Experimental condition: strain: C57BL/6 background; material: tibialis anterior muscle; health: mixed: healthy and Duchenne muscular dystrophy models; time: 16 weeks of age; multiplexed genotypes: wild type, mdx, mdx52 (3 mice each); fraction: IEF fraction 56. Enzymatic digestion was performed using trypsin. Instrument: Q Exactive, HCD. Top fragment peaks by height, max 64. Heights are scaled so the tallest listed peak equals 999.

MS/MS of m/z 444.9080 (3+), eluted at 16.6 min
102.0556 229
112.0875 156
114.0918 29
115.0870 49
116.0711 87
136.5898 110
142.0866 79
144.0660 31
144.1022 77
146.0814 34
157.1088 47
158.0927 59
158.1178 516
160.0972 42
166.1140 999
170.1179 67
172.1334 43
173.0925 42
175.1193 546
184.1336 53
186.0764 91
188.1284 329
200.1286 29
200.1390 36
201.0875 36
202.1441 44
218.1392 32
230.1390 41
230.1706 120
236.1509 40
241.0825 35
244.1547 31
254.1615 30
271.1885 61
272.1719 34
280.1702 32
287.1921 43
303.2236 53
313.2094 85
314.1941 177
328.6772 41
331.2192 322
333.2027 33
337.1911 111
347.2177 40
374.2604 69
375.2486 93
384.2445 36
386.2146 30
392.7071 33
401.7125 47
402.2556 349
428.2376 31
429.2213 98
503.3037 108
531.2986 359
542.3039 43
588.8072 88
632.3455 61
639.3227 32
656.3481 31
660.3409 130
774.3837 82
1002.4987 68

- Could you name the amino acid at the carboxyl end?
  Arginine (R).

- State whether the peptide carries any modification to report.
  Yes, this peptide carries a TMT 6/10/11-plex tag on the N-terminus.

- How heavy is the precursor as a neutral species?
  The expression (m/z − 1.00728) × 3 evaluates to 1331.702 Da.

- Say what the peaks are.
  Imm-E	102.0556
Imm-R-NH3	112.0875
y_1-H2O	157.1088
y_1-NH3	158.0927
y_2(2+)	166.1140
int(AE-CO)	173.0925
y_1	175.1193
int(AE)	201.0875
cleaved tag	230.1706
y_4(2+)	280.1702
a_1	303.2236
y_2-H2O	313.2094
y_2-NH3	314.1941
y_5-NH3(2+)	328.6772
b_1	331.2192
y_5(2+)	337.1911
a_2	374.2604
b_2-H2O	384.2445
y_6-H2O(2+)	392.7071
y_6(2+)	401.7125
b_2	402.2556
y_3-H2O	428.2376
y_3-NH3	429.2213
a_3	503.3037
b_3	531.2986
y_4-NH3	542.3039
a_4	632.3455
y_5-NH3	656.3481
b_4	660.3409
b_5	774.3837
b_7	1002.4987

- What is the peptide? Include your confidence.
  [TMT6plex]-TAEENLDRR
Probability correct: 0.99

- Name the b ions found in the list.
  b1, b2, b3, b4, b5 and b7.